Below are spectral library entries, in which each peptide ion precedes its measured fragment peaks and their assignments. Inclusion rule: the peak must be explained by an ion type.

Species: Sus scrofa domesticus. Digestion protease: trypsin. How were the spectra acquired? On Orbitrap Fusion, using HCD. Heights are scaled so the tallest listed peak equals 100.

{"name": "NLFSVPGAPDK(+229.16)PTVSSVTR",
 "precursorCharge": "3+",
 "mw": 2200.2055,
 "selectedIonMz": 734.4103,
 "mz": [120.081,141.102,155.081,158.092,169.097,175.119,200.139,226.118,228.134,230.170,375.203,444.224,602.366,708.410,743.922,820.961,846.466],
 "height": [29,17,13,8,14,44,79,11,27,100,20,14,55,53,11,98,23],
 "label": ["imm F","int(AP-CO)","int(PG)","y1-NH3","int(AP)","y1","a2","int(PGA)","b2","intact tag","b3","b4-H2O","y9++","y11++","y12++","y14++","y8"]}
Est. probability: 99%